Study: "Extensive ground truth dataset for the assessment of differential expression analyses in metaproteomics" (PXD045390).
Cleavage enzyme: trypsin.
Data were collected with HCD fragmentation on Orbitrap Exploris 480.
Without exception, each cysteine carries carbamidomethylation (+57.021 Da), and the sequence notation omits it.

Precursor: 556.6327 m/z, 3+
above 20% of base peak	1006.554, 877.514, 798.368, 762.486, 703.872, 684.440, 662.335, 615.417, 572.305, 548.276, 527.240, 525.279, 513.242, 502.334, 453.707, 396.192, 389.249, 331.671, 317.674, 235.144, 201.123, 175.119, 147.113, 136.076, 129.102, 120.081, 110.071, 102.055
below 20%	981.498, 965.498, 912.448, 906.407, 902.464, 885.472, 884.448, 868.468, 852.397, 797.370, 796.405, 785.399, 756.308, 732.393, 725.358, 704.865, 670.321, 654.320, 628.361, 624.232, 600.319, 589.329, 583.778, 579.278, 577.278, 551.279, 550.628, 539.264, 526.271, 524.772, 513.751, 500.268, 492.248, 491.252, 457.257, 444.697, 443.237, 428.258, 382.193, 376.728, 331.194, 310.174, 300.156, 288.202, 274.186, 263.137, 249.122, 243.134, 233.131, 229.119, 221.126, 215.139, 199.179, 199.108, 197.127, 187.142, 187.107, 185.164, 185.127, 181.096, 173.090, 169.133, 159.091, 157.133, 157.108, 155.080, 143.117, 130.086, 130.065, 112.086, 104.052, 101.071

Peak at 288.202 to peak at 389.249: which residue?
The two peaks differ by 101.047; this matches threonine (T), residue mass 101.048.

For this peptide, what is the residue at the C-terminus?
Arginine, R.

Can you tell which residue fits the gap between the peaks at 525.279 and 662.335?
Between the peaks lies a gap of 137.056, matching histidine (H), for which the residue mass is 137.059.

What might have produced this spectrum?
* RPVGDHEDFLLTLR - 99%

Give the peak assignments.
102.055 Imm-E
110.071 Imm-H
112.086 Imm-R-NH3
120.081 Imm-F
157.108 y1-H2O
169.133 int(PV-CO)
175.119 y1
187.142 int(LT-CO)
197.127 int(PV)
215.139 int(LT)
288.202 y2
331.671 b6++
389.249 y3
396.192 b7++
444.697 b8-H2O++
453.707 b8++
502.334 y4
525.279 b5
527.240 b9++
550.628 prec-H2O+++
572.305 y9++
583.778 b10++
615.417 y5
662.335 b6
762.486 y6
877.514 y7
906.407 b8
1006.554 y8

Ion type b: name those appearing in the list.
b5, b6, b7, b8, b9 and b10.

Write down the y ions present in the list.
y1, y2, y3, y4, y5, y6, y7, y8 and y9.

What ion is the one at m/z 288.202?
Peak at m/z 288.202, assigned y2: the last 2 residues (LR), charge 1+.